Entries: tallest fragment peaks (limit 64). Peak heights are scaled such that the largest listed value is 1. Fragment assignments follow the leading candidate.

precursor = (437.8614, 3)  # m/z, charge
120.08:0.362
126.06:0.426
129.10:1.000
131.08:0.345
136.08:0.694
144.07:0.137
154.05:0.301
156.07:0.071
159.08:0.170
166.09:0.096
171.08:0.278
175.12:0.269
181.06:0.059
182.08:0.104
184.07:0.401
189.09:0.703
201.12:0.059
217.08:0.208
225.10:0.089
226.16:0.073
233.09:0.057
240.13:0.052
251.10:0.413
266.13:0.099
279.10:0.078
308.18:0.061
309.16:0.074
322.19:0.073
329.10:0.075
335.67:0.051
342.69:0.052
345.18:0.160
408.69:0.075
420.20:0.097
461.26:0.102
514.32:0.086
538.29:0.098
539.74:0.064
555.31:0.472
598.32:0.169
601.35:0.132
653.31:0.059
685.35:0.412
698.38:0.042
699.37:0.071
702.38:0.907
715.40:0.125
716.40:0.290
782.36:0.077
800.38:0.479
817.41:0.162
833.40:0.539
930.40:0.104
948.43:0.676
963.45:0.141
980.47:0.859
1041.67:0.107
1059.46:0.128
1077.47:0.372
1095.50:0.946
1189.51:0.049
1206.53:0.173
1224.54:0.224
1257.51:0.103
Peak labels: 120.08 = F immonium; 136.08 = Y immonium; 166.09 = y1; 189.09 = a2; 217.08 = b2; 225.10 = internal SH; 251.10 = internal DY-CO; 279.10 = internal DY; 308.18 = y4++; 322.19 = y2; 342.69 = y5-H2O++; 461.26 = y3-NH3; 539.74 = y8-NH3++; 598.32 = y4-NH3; 685.35 = y5-NH3; 702.38 = y5; 800.38 = y6-NH3; 817.41 = y6; 963.45 = y7-NH3; 980.47 = y7; 1095.50 = y8; 1206.53 = y9-H2O; 1224.54 = y9
Interpretation: SEDYDSHRRF (prob. 0.99)
PTMs: none
Formula: C55H78N18O20
Calculated monoisotopic mass: 1310.5640 Da
Mass error: -1.2 ppm
Bond coverage: 8 of 9
Species: Homo sapiens
Stretches of unproven order: H7-R8

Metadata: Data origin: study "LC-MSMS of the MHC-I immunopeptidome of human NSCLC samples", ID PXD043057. Sample species: Homo sapiens. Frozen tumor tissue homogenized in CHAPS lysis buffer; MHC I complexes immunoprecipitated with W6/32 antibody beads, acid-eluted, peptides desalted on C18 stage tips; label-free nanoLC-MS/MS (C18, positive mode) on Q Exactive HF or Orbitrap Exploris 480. Conditions of this sample: material: lung tumor tissue; clinical group: non-small cell lung carcinoma; extract: MHC class I immunoprecipitation (W6/32), eluted peptides. The peptides went into the measurement without being digested by a protease.